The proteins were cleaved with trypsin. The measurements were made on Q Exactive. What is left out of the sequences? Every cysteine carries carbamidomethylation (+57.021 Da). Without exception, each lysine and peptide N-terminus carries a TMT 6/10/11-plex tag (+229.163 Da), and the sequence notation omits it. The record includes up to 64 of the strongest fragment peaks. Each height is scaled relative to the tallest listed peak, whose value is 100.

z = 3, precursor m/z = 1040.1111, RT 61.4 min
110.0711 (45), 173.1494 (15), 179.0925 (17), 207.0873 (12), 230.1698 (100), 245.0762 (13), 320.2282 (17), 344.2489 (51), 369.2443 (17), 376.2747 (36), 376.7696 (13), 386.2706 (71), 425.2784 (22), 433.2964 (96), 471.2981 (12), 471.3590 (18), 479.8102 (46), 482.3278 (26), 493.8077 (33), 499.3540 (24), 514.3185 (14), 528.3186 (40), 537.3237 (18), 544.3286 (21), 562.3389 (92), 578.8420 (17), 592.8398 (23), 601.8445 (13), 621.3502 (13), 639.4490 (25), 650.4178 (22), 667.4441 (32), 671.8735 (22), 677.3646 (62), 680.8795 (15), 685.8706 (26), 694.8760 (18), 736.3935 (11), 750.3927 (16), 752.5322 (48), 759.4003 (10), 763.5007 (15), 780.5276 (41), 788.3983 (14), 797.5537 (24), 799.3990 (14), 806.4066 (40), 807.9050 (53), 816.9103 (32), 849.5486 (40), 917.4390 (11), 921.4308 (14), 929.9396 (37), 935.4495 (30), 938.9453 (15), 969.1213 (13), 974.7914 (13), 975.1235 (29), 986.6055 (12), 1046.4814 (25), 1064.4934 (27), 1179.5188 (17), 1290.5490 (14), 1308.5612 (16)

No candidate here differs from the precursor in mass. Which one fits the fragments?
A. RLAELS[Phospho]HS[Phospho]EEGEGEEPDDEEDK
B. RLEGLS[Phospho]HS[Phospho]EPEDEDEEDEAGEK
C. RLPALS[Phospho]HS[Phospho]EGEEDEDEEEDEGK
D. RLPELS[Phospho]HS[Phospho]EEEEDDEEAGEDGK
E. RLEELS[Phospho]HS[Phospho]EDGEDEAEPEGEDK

Answer: C
Number of matched b and y ions: 3 for A, 4 for B, 13 for C, 5 for D and 5 for E.

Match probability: 0.99
Fragment matches: 110.0711 -> imm H, 230.1698 -> whole tag, 245.0762 -> int. ED, 376.2747 -> y1, 386.2706 -> b1, 425.2784 -> b6-98^2+, 433.2964 -> y2, 471.3590 -> a2, 482.3278 -> b2-17, 493.8077 -> b7-98^2+, 499.3540 -> b2, 544.3286 -> y3-18, 562.3389 -> y3, 639.4490 -> a4, 650.4178 -> b4-17, 667.4441 -> b4, 677.3646 -> y4, 752.5322 -> a5, 763.5007 -> b5-17, 780.5276 -> b5, 788.3983 -> y5-18, 806.4066 -> y5, 849.5486 -> b6-98, 917.4390 -> y6-18, 935.4495 -> y6, 986.6055 -> b7-98, 1046.4814 -> y7-18, 1064.4934 -> y7, 1179.5188 -> y8, 1290.5490 -> y9-18, 1308.5612 -> y9